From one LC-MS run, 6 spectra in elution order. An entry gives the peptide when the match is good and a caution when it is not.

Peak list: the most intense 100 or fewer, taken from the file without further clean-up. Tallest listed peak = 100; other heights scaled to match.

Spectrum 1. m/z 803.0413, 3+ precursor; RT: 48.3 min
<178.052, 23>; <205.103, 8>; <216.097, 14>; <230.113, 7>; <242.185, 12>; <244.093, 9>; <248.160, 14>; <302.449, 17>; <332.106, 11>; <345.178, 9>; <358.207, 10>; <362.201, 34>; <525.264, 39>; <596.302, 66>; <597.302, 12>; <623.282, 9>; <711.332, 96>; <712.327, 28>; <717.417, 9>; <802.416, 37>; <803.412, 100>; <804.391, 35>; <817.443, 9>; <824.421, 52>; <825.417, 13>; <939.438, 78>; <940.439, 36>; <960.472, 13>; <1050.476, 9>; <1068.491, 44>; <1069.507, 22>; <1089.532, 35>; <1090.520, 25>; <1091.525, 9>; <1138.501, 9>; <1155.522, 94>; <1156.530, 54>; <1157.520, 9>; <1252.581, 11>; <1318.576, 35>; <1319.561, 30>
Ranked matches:
#1 LKTQFNNNEYSQ(deam)DLDAYNTK (confidence 98%)
Modified residues: deamidation on Q12 | Matched intensity: 69% | Bond coverage: 12 of 19
Peaks accounted for: 248.160 y2+, 362.201 y3+, 525.264 y4+, 596.302 y5+, 711.332 y6+, 824.421 y7+, 939.438 y8+, 1068.491 y9+, 1155.522 y10+, 1318.576 y11+, 242.185 b2+, 960.472 b8+, 1089.532 b9+, 1252.581 b10+, 345.178 y3-NH3+, 1050.476 y9-H2O+, 1138.501 y10-NH3+, 216.097 internal NT, 230.113 internal TQ, 244.093 internal NE, 332.106 internal SQ(deam)D, 358.207 internal KTQ, 597.302 y5+ isotope, 825.417 y7+ isotope, 940.439 y8+ isotope, 1156.530 y10+ isotope

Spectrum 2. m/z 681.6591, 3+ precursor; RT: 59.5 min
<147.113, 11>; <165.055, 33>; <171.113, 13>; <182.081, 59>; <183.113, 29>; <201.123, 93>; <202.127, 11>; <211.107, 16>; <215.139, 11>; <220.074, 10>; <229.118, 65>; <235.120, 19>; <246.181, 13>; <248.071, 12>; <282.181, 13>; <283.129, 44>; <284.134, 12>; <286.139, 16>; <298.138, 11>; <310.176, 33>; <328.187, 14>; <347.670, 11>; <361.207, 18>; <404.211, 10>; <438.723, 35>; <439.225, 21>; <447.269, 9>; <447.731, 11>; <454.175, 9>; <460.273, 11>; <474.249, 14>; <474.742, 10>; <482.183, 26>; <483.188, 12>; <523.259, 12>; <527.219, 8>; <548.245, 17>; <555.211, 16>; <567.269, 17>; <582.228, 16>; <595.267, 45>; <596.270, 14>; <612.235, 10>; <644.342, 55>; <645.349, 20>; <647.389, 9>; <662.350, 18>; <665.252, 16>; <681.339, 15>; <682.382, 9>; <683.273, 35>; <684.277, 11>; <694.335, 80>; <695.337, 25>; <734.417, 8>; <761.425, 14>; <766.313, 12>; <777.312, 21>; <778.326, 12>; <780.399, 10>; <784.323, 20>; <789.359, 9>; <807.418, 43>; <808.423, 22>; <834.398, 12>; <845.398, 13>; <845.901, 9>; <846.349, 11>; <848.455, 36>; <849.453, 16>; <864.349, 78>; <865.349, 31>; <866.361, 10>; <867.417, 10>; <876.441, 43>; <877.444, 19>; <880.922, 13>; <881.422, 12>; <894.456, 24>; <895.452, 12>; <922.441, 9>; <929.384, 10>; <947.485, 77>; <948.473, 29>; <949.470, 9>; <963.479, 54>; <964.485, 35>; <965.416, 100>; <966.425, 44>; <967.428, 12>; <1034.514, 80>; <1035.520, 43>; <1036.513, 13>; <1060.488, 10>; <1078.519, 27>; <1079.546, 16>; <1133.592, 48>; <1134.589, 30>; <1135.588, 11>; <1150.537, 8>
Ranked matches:
#1 C(cam)SPHLVLSALTSDNHGATY (confidence 99%)
Modified residues: carbamidomethylation on C1 | Matched intensity: 40% | Bond coverage: 12 of 18 | Peptide ends: one end was not made by the enzyme
Peaks accounted for: 182.081 y1+, 283.129 y2+, 548.245 y5+, 777.312 y7+, 864.349 y8+, 248.071 b2+, 482.183 b4+, 595.267 b5+, 298.138 b5++, 694.335 b6+, 347.670 b6++, 807.418 b7+, 404.211 b7++, 894.456 b8+, 447.731 b8++, 845.398 b16++, 880.922 b17++, 846.349 y8-H2O+, 876.441 b8-H2O+, 438.723 b8-H2O++, 947.485 b9-H2O+, 474.249 b9-H2O++, 922.441 b18-H2O++, 220.074 a2+, 567.269 a5+, 447.269 internal PHLV, 647.389 internal PHLVLS, 284.134 y2+ isotope, 439.225 b8-H2O++ isotope, 483.188 b4+ isotope, 596.270 b5+ isotope, 695.337 b6+ isotope, 808.423 b7+ isotope, 845.901 b16++ isotope, 865.349 y8+ isotope, 877.444 b8-H2O+ isotope, 881.422 b17++ isotope, 895.452 b8+ isotope

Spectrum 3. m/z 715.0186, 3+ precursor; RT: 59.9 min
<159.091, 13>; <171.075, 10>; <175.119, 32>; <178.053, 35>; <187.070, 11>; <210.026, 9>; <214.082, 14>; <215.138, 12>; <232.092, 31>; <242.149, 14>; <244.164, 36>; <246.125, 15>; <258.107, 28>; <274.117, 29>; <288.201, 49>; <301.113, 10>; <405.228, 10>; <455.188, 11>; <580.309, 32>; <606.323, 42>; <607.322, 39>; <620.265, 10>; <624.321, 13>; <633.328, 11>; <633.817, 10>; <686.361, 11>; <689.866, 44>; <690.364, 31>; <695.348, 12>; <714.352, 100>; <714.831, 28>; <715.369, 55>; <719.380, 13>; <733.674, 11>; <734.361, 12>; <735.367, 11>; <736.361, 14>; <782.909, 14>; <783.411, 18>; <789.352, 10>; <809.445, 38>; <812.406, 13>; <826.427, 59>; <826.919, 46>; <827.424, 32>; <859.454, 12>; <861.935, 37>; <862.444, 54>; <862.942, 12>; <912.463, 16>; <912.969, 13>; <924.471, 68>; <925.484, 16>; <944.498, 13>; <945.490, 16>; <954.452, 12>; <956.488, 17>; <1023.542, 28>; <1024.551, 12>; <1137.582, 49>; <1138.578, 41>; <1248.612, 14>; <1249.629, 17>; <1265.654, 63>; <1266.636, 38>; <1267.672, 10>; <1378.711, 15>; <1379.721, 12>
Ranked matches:
#1 SGSSTASWIQNVDTKYQ(deam)IR isolated at M+1 (confidence 90%)
Modified residues: deamidation on Q17 | Matched intensity: 53% | Bond coverage: 14 of 18
Peaks accounted for: 175.119 y1+, 288.201 y2+, 580.309 y4+, 809.445 y6+, 405.228 y6++, 924.471 y7+, 1023.542 y8+, 1137.582 y9+, 1265.654 y10+, 633.328 y10++, 1378.711 y11+, 689.866 y11++, 782.909 y12++, 826.427 y13++, 861.935 y14++, 912.463 y15++, 232.092 b3+, 1248.612 y10-NH3+, 624.321 y10-H2O++, 214.082 b3-H2O+, 301.113 b4-H2O+, 242.149 internal IQ, 274.117 internal SW, 159.091 imm(W), 690.364 y11++ isotope, 783.411 y12++ isotope, 862.444 y14++ isotope, 862.942 y14++ 2nd isotope, 912.969 y15++ isotope, 1024.551 y8+ isotope, 1138.578 y9+ isotope, 1379.721 y11+ isotope

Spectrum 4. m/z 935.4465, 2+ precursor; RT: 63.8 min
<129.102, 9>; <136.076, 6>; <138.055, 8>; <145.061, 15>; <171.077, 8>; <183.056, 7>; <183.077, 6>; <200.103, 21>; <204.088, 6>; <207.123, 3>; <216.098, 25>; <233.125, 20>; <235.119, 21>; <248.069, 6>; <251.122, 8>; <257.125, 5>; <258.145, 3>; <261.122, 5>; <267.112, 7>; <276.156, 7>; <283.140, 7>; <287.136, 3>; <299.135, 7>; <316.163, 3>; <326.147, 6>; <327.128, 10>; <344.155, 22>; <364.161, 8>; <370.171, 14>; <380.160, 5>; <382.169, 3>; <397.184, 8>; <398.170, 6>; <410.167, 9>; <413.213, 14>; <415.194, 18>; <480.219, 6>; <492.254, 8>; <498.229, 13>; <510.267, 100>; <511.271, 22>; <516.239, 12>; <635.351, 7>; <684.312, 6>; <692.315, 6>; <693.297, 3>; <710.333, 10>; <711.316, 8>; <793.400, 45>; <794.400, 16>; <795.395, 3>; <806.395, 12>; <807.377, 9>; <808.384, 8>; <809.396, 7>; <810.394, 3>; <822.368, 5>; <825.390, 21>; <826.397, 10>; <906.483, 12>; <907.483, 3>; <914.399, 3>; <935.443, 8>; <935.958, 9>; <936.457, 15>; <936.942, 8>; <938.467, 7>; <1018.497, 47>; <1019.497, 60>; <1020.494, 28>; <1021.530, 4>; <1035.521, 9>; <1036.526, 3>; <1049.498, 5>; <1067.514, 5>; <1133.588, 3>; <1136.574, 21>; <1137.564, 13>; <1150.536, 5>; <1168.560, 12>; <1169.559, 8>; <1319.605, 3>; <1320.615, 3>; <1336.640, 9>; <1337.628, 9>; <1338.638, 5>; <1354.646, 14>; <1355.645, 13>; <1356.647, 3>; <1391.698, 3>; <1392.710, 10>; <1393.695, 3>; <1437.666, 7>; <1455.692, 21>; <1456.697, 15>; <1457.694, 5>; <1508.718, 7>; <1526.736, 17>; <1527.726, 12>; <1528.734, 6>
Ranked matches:
#1 SGAQATWTELPW(diox)PHEK (confidence 55%)
#2 SGAQATW(diox)TELPWPHEK (confidence 5%)
Too few site-determining ions to place the modification firmly.
Peaks accounted for for the leading candidate: 276.156 y2+, 413.213 y3+, 510.267 y4+, 825.390 y6+, 938.467 y7+, 1067.514 y8+, 1168.560 y9+, 1354.646 y10+, 1455.692 y11+, 1526.736 y12+, 145.061 b2+, 216.098 b3+, 344.155 b4+, 415.194 b5+, 516.239 b6+, 129.102 y1-H2O+, 258.145 y2-H2O+, 492.254 y4-H2O+, 710.333 y5-H2O+, 711.316 y5-NH3+, 807.377 y6-H2O+, 1049.498 y8-H2O+, 1336.640 y10-H2O+, 1337.628 y10-NH3+, 1437.666 y11-H2O+, 1508.718 y12-H2O+, 326.147 b4-H2O+, 327.128 b4-NH3+, 397.184 b5-H2O+, 398.170 b5-NH3+, 498.229 b6-H2O+, 684.312 b7-H2O+, 914.399 b9-H2O+, 316.163 a4+, 935.443 precursor++, 200.103 internal AQ, 207.123 internal PH-CO, 235.119 internal PH, 257.125 internal GAQ, 364.161 internal PHE, 511.271 y4+ isotope, 808.384 y6-H2O+ isotope, 826.397 y6+ isotope, 1169.559 y9+ isotope, 1338.638 y10-NH3+ isotope, 1355.645 y10+ isotope, 1356.647 y10+ 2nd isotope, 1456.697 y11+ isotope, 1457.694 y11+ 2nd isotope, 1527.726 y12+ isotope, 1528.734 y12+ 2nd isotope

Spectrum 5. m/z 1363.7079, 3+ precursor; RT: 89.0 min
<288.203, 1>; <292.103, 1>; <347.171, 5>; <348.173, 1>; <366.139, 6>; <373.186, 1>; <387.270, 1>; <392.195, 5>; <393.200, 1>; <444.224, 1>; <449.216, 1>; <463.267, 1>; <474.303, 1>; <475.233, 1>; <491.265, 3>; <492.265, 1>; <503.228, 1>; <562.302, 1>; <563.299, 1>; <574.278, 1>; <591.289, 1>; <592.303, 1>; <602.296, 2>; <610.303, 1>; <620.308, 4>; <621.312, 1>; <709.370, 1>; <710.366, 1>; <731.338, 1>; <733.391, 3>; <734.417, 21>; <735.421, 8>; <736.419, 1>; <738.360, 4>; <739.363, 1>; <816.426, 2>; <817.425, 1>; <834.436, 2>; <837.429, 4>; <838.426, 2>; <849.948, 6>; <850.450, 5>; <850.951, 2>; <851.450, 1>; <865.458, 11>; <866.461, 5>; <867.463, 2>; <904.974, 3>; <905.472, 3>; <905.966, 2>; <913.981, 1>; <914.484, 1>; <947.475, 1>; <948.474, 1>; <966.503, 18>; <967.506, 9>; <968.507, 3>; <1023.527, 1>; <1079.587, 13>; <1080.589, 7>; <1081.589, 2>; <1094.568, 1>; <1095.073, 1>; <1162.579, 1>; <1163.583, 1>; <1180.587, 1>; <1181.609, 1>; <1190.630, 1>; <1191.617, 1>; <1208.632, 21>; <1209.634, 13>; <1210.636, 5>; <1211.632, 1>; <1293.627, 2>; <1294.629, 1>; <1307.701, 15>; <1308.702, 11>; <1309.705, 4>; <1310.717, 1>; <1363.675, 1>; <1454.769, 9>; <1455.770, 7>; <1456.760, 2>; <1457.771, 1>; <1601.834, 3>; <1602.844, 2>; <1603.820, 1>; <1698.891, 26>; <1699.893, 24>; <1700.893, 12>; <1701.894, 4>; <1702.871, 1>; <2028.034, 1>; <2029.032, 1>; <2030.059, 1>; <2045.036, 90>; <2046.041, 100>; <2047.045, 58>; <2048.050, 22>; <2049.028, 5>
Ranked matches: none found

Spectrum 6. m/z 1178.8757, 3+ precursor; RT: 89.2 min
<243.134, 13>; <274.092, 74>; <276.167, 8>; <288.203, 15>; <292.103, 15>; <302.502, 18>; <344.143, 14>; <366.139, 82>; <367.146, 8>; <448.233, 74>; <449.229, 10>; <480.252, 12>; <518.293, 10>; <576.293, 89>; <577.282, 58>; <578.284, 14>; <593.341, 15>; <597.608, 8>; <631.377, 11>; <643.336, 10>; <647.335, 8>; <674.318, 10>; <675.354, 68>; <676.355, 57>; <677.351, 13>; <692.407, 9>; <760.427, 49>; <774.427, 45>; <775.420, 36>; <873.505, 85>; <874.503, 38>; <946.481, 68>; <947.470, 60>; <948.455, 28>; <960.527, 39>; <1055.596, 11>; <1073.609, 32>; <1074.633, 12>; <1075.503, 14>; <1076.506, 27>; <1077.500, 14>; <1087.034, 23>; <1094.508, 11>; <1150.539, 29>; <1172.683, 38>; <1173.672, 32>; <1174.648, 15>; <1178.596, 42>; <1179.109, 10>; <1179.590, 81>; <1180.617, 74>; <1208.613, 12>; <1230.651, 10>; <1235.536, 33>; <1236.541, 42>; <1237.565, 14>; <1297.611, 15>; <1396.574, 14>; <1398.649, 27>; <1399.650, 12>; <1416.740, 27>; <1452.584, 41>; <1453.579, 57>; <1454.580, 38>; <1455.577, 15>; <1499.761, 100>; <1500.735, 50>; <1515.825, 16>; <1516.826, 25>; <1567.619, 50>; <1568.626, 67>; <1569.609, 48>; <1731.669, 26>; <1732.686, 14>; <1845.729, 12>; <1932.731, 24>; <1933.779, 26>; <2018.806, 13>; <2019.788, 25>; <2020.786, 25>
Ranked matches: unassigned

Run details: The sample was taken from Homo sapiens. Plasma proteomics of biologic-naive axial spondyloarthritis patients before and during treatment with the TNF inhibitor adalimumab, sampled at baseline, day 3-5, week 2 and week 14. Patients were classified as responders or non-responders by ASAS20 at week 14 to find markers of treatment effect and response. The sample: material: depleted plasma; treatment: adalimumab; clinical group: axial spondyloarthritis, responder. Peptides were generated by digestion with trypsin. The data come from Q Exactive HF.